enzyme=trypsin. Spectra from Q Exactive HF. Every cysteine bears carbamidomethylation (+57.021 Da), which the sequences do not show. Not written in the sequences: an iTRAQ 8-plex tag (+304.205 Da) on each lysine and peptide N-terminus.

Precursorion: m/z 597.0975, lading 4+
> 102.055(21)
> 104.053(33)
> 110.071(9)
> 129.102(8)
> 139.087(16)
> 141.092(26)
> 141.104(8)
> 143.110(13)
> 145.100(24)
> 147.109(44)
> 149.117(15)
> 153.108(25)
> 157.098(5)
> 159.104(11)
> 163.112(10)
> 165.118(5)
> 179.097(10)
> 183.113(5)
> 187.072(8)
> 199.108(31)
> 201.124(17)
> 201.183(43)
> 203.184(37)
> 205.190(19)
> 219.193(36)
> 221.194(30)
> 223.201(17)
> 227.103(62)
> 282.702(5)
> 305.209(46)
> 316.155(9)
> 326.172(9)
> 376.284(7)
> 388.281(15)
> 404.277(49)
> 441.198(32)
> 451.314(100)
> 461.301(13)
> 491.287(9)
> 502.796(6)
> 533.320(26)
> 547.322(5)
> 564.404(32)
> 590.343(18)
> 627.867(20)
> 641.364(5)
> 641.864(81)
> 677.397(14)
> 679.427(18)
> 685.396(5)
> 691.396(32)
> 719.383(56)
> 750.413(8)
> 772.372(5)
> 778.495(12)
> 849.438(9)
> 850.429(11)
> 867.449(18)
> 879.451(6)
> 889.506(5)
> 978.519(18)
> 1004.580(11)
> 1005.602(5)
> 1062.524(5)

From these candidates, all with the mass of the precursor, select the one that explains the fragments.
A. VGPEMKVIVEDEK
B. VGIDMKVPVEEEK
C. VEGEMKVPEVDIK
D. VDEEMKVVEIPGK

Option C: VEGEMKVPEVDIK. Matching b and y ions: 3 for A, 3 for B, 14 for C and 2 for D.

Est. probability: 99%
Fragment matches: 102.055 imm(E) | 104.053 imm(M) | 282.702 y(2)(2+) | 305.209 intact tag | 376.284 a(1) | 404.277 b(1) | 441.198 int PEVD | 451.314 y(1) | 502.796 y(6)(2+) | 533.320 b(2) | 564.404 y(2) | 590.343 b(3) | 641.864 b(6)(2+) | 679.427 y(3) | 691.396 b(7)(2+) | 719.383 b(4) | 778.495 y(4) | 850.429 b(5) | 889.506 y(10)-H2O(2+) | 1004.580 y(6)